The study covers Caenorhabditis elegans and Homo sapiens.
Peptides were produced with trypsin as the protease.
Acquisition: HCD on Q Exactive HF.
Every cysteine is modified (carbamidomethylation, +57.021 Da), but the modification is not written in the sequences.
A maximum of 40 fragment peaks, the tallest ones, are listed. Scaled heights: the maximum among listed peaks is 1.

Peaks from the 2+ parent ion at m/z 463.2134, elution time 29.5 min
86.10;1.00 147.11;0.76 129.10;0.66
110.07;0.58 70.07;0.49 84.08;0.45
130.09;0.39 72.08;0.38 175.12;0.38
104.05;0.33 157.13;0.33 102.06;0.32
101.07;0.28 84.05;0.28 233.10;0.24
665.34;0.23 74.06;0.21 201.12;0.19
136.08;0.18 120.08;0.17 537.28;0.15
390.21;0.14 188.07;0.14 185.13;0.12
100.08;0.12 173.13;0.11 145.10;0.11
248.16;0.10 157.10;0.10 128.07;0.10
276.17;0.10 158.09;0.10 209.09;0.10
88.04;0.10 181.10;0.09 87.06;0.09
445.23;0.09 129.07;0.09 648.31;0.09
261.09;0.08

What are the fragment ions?
y1 at 175.12; immonium M at 104.05; immonium E at 102.06; immonium Q at 101.07; immonium E-H2O at 84.05; a2 at 233.10; y5 at 665.34; immonium T at 74.06; immonium F at 120.08; y4 at 537.28; y3 at 390.21; y1-NH3 at 158.09; immonium N at 87.06; y5-NH3 at 648.31; b2 at 261.09

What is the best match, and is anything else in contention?
MEQFTNR
Reliability: confident

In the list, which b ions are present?
b2.

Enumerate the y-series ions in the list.
y1, y3, y4 and y5.